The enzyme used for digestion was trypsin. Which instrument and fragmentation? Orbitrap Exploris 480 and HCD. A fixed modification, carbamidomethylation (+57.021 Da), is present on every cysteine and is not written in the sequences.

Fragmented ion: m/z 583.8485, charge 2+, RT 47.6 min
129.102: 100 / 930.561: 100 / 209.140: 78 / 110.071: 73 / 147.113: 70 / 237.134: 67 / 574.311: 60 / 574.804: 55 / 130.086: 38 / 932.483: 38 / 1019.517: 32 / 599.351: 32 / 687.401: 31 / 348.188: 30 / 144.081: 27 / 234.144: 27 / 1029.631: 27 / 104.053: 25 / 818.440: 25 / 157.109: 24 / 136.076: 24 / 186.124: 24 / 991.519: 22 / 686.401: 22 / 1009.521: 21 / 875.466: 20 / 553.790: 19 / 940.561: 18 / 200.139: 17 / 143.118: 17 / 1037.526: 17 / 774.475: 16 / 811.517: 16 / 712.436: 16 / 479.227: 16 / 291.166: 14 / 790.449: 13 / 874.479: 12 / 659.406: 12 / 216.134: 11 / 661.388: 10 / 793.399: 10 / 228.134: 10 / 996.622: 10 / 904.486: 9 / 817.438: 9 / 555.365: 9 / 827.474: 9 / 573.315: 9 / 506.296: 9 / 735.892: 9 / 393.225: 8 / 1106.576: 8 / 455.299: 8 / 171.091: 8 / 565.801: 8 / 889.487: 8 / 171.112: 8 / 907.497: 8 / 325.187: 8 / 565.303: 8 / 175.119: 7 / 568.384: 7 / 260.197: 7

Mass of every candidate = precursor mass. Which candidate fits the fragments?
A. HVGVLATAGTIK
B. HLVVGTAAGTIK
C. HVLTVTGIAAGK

A
Counting the matched b and y ions gives 9 for A, 5 for B and 4 for C.

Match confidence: 0.99
Peaks accounted for: y1-H2O (129.102), y10 (930.561), a2 (209.140), imm. H (110.071), y1 (147.113), b2 (237.134), y1-NH3 (130.086), y11 (1029.631), y8 (774.475), y7 (661.388), b4 (393.225), b10-H2O (889.487), b10 (907.497), y2 (260.197)
Probably mixed in: RPFTAIMGGSK/2 at m/z 582.81, with y2 (234.144), y3 (291.166), y4 (348.188), y5 (479.227), b5 (573.315), b6 (686.401), b7 (817.438)